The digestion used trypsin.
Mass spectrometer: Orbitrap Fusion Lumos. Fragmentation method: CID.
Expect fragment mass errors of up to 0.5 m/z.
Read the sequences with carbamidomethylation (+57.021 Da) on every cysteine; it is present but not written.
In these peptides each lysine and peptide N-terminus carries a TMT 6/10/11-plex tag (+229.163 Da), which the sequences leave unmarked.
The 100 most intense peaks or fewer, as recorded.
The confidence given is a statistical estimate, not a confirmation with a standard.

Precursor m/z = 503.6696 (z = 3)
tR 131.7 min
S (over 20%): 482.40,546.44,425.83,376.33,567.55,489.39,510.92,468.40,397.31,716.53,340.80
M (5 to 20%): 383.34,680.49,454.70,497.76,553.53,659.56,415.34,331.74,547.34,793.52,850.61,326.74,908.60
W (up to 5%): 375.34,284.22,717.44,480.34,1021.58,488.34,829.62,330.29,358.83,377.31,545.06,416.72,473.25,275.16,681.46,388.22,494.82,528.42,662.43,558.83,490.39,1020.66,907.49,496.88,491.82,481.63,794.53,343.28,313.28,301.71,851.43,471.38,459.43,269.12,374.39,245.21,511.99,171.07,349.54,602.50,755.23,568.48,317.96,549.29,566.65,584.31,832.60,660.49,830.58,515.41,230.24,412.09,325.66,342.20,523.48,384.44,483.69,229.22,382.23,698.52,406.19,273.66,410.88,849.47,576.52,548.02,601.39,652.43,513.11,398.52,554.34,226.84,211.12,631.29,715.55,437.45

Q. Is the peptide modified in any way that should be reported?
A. No, nothing to report.

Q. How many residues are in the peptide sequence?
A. 10 residues long.

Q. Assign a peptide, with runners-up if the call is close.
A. {"LHSLIGLGIK": "99%"}

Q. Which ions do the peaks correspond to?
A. 284.22 b3^2+, 330.29 y4^2+, 340.80 b4^2+, 358.83 y5^2+, 376.33 y1, 377.31 y1 M+1, 397.31 b5^2+, 415.34 y6^2+, 425.83 b6^2+, 480.34 b2, 482.40 b7^2+, 489.39 y2, 490.39 y2 M+1, 497.76 precursor-H2O^3+, 510.92 b8^2+, 546.44 y3, 547.34 y3 M+1, 567.55 b9^2+, 659.56 y4, 660.49 y4 M+1, 680.49 b4, 681.46 b4 M+1, 716.53 y5, 717.44 y5 M+1, 793.52 b5, 794.53 b5 M+1, 829.62 y6, 830.58 y6 M+1, 850.61 b6, 851.43 b6 M+1

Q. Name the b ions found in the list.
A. b2, b3, b4, b5, b6, b7, b8 and b9.

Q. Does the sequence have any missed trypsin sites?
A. It has none.

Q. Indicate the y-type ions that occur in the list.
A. y1, y2, y3, y4, y5 and y6.